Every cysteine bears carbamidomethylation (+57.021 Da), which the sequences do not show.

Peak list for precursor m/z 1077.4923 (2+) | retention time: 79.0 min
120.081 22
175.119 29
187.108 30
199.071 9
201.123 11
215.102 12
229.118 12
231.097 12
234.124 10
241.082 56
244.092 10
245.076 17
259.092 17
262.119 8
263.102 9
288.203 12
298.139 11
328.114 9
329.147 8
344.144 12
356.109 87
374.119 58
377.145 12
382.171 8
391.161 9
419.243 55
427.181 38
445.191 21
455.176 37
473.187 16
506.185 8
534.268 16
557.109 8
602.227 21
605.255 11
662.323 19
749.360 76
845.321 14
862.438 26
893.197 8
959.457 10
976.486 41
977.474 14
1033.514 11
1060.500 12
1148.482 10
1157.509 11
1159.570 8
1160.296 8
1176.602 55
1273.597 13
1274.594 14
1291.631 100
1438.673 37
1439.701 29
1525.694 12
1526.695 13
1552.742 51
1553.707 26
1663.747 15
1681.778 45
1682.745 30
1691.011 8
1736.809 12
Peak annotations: y1 +R at 175.119, y2 +L at 288.203, y3 +M at 419.243, y4 +D at 534.268, y5 +Q at 662.323, y6 +S at 749.360, y7 +L at 862.438, y8 +N at 976.486, y10 +VT at 1176.602, y11 +D at 1291.631, y13 +NF at 1552.742, y14 +E at 1681.778, b2 +EE at 259.092, b3 +D at 374.119, b4 +V at 473.187, b5 +E at 602.227, y8-NH3 at 959.457, y9-NH3 at 1060.500, y10-NH3 at 1159.570, y11-NH3 at 1274.594, b2-H2O at 241.082, b3-H2O at 356.109, b4-H2O at 455.176, a2 at 231.097, a4 at 445.191, int(DV-CO) at 187.108, int(VT) at 201.123, int(DV) at 215.102, int(VE) at 229.118, int(NF-CO) at 234.124, int(EN) at 244.092, int(ED) at 245.076, int(NF) at 262.119, int(FD) at 263.102, int(EDV) at 344.144, int(NFD) at 377.145, int(ENF) at 391.161, int(ENFD) at 506.185, immonium F at 120.081
Best match: EEDVENFDVTNLSQDMLR
Reliability: 99%
Mods: none; Elemental formula: C89H140N24O36S; Monoisotopic mass: 2152.9583 Da; Precursor mass error: +5.5 ppm; Matched intensity: 74%; Cleavages seen: 14 of 17; Species: Homo sapiens; Residues the ladder does not order: N6-F7, V9-T10

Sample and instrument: Sample: Homo sapiens. The sample: clinical group: histologically normal; time: adult; material: B cells; extract: basic reversed-phase peptide fractionation; method: basic reversed-phase fractionation, LTQ Orbitrap Elite; fraction: 06. Peptides were fragmented with HCD.